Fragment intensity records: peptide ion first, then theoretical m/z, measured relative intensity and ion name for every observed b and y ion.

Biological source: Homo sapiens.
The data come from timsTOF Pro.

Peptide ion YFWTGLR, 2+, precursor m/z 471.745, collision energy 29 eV
288.203 256 y2
311.139 300 b2
446.272 518 y4
632.352 999 y5
779.420 288 y6

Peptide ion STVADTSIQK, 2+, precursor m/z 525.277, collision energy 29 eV
475.287 999 y4
576.335 636 y5
691.362 719 y6
762.399 575 y7
775.383 492 b8
861.468 416 y8

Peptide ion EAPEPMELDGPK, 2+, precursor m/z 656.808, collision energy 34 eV
301.187 374 y3
416.214 458 y4
658.341 239 y6
789.381 294 y7
886.434 999 y8
1015.477 290 y9
1112.529 306 y10

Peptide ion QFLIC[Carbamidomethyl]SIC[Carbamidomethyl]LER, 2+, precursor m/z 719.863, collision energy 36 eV
276.134 811 b2
389.218 756 b3
577.276 392 y4
662.333 491 b5
690.360 668 y5
749.365 298 b6
777.392 226 y6
862.449 392 b7
937.423 999 y7
1050.507 767 y8
1163.591 397 y9

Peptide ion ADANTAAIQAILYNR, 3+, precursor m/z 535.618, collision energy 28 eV
452.225 577 y3
473.199 296 b5
544.236 340 b6
565.309 411 y4
615.273 265 b7
678.393 422 y5
728.357 229 b8
749.430 999 y6
856.416 190 b9
877.489 699 y7
990.573 288 y8
1061.610 300 y9

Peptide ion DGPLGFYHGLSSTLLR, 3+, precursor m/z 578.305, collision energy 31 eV
270.108 256 b3
401.287 193 y3
492.285 401 y9^2
502.335 193 y4
589.367 219 y5
647.351 286 y11^2
675.862 215 y12^2
676.399 412 y6
732.404 999 y13^2
780.930 646 y14^2
789.483 282 y7
846.504 394 y8
983.563 342 y9
1350.716 152 y12

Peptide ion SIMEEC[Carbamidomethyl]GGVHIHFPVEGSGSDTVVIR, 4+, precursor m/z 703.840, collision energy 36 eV
288.203 418 y2
387.271 544 y3
461.206 106 b4
486.340 238 y4
587.388 608 y5
658.346 999 y13^2
702.414 693 y6
731.880 650 y14^2
789.446 301 y7
797.861 660 b14^2
800.410 619 y15^2
846.468 666 y8
856.952 460 y16^2
925.481 592 y17^2
933.500 95 y9
990.521 270 y10
1012.454 619 b19^2
1032.037 470 y20^2
1100.450 328 b10
1112.052 460 y21^2
1119.564 624 y11
1176.574 132 y22^2
1241.095 338 y23^2
1306.615 360 y24^2
1315.685 370 y13

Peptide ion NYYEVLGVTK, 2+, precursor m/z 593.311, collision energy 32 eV
404.250 672 y4
517.334 999 y5
745.445 491 y7
782.372 622 b6
908.509 295 y8
938.462 745 b8

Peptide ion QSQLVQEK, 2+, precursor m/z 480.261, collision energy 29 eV
276.155 768 y2
344.156 775 b3
404.214 493 y3
457.241 583 b4
503.282 999 y4
616.366 429 y5
744.425 416 y6
831.457 468 y7

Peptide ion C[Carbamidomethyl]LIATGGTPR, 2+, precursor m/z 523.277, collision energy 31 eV
272.172 480 y2
274.122 621 b2
387.206 185 b3
430.241 258 y4
458.243 284 b4
487.262 576 y5
559.291 133 b5
588.310 888 y6
616.312 185 b6
659.347 746 y7
772.431 999 y8
871.434 236 b9
885.515 241 y9

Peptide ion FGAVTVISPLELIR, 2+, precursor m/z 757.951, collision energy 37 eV
276.134 595 b3
375.203 455 b4
476.250 250 b5
575.319 999 b6
740.466 954 y6
827.499 310 y7
940.583 400 y8
1039.651 365 y9
1140.699 390 y10
1367.826 210 y13

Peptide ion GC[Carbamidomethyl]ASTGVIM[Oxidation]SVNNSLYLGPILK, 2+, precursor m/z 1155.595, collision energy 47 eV
260.197 999 y2
534.198 914 b6
640.439 595 y6
746.350 606 b8
803.503 244 y7
893.386 606 b9
916.587 808 y8
1079.486 117 b11
1193.529 595 b12

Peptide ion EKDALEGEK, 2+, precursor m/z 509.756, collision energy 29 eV
258.145 500 b2
333.177 999 y3
444.209 487 b4
462.219 385 y4
575.304 372 y5
646.341 169 y6
743.357 318 b7
761.368 296 y7